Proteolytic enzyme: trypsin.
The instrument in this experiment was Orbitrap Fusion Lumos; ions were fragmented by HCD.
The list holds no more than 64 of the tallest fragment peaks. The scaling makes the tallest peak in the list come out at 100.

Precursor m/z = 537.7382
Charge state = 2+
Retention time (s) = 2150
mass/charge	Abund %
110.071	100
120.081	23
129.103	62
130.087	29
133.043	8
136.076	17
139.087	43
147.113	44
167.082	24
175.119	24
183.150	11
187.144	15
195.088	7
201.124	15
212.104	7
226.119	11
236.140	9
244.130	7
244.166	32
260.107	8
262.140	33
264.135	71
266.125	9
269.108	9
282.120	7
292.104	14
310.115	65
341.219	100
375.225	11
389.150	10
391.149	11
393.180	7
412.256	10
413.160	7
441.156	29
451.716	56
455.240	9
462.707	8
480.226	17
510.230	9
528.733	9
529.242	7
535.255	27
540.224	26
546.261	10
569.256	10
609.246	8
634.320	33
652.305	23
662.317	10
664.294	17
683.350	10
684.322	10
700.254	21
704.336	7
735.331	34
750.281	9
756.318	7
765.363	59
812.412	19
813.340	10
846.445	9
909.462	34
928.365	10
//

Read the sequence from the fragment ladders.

Since the precursor at m/z 537.7382 has charge 2+, its neutral mass is 1073.462 Da.

y-ion series, C-terminus onward, starting at 19.018 (water plus a proton):
y1 147.113: +128.095 = K
y2 262.140: +115.027 = D
y3 375.225: +113.085 = L/I
y4 535.255: +160.030 = C(+57.02)
y5 634.320: +99.065 = V
y6 765.363: +131.043 = M
Gap from the last y ion to MH+: 309.11 = a gap, left open

The b ladder begins at 1.007 (a proton) and is read from the N-terminus:
b? 310.115: +309.108 = a gap, left open
b? 441.156: +131.041 = M
b? 540.224: +99.068 = V
b? 700.254: +160.030 = C(+57.02)
b? 813.340: +113.086 = L/I
b? 928.365: +115.025 = D
Subtract the last b ion from the whole peptide (MH+, less water): 128.09 = K

Reading, N- to C-terminus: (309.108 Da)MVC(+57.02)LDK (unresolved stretches are given as masses). Mass does not tell L from I, so L stands for either.

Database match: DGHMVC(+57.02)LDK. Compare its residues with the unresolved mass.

309.108 Da is DGH, whose residues add up to 309.107.
Peptide mass: 1073.463 Da (calculated).

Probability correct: 0.99
What each peak is:
ion	m/z
y1	147.11
y2	262.14
y3	375.23
y4	535.26
y5	634.32
y6	765.36
y7(2+)	451.72
y8(2+)	480.23
b3	310.12
b4	441.16
b5	540.22
b6	700.25
b7	813.34
b8	928.37
y1-18	129.10
y1-17	130.09
y2-18	244.13
b3-18	292.10
a3	282.12
a4	413.16
precursor-18(2+)	528.73
internal GH	195.09
internal VC(+57.02)	260.11
internal HM	269.11
internal C(+57.02)LD	389.15
internal MVC(+57.02)	391.15
imm. H	110.07
imm. C(cam)	133.04